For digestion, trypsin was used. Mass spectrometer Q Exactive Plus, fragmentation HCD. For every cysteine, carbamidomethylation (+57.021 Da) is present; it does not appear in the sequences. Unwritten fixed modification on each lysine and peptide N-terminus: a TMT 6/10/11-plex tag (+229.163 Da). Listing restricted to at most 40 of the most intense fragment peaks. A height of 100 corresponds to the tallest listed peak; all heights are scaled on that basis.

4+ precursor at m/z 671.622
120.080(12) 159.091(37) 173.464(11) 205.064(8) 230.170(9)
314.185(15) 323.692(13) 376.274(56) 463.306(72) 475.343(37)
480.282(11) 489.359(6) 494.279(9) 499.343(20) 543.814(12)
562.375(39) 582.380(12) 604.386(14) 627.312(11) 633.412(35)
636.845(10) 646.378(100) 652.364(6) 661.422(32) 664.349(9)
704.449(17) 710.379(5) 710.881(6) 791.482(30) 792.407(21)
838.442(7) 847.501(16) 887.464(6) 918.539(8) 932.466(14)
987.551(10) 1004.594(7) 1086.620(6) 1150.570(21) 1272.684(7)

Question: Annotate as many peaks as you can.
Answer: 120.080 (immonium F), 205.064 (GM(+15.99) internal), 230.170 (tag ion), 376.274 (y1), 463.306 (y2), 499.343 (b3), 562.375 (y3), 582.380 (b4-CH4SO), 627.312 (PPFVAD internal), 633.412 (y4), 646.378 (b4), 704.449 (y5), 791.482 (y6), 987.551 (b7), 1004.594 (y9), 1086.620 (b8), 1272.684 (b10)

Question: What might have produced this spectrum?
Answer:
1. VLGM(+15.99)PPFVADFLM(+15.99)GGVSAAVSK (very strong)

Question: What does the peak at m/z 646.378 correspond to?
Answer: That's b4 at m/z 646.378, in other words the first 4 residues (VLGM), charge 1+.

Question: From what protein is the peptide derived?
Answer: ADP/ATP translocase (CTHT_0015330, G0S1Y8, Chaetomium thermophilum), residues 9 to 30.